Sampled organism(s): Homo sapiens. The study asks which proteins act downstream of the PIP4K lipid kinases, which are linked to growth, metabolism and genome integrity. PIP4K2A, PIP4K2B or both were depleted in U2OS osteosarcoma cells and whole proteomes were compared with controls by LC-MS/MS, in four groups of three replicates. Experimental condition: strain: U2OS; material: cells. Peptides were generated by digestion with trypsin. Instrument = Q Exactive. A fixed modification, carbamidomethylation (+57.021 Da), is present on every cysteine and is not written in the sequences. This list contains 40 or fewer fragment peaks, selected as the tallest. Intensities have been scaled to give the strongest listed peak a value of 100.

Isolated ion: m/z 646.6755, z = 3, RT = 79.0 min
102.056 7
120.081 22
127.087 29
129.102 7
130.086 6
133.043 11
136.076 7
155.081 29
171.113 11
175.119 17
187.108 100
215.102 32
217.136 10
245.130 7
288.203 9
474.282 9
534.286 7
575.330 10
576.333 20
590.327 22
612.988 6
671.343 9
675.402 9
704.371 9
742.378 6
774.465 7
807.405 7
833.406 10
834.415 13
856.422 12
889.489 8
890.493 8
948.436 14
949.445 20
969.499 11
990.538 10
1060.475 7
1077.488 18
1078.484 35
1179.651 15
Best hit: TPCSSLLPLLNAHAATSGK (prob. 0.90)
Molecular formula: C83H140N24O27S
Calculated monoisotopic mass: 1937.0040 Da
Intensity explained: 37%
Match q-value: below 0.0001
Protein: SPATS2-like protein (SPATS2L, Q9NUQ6)
Location: 365-383
Protein's organism: Homo sapiens
Residues the ladder does not order: P2-L7, L10-N11, A14-K19
Peak identities:
102.056 7 n/a
120.081 22 n/a
127.087 29 n/a
129.102 7 y1-H2O
130.086 6 y1-NH3
133.043 11 immonium C(cam)
136.076 7 n/a
155.081 29 n/a
171.113 11 a2
175.119 17 n/a
187.108 100 y2-NH3
215.102 32 n/a
217.136 10 n/a
245.130 7 n/a
288.203 9 n/a
474.282 9 n/a
534.286 7 y6
575.330 10 n/a
576.333 20 n/a
590.327 22 y12^2
612.988 6 y18^3
671.343 9 y7
675.402 9 n/a
704.371 9 n/a
742.378 6 y8
774.465 7 n/a
807.405 7 n/a
833.406 10 n/a
834.415 13 n/a
856.422 12 b8
889.489 8 n/a
890.493 8 n/a
948.436 14 n/a
949.445 20 n/a
969.499 11 b9
990.538 10 n/a
1060.475 7 n/a
1077.488 18 n/a
1078.484 35 n/a
1179.651 15 y12
Likely interfering peptide: DVEDEETWIR, charge 2, m/z 646.29; its peaks: 175.119 = y1; 215.102 = b2; 288.203 = y2; 474.282 = y3; 575.330 = y4; 704.371 = y5; 833.406 = y6; 948.436 = y7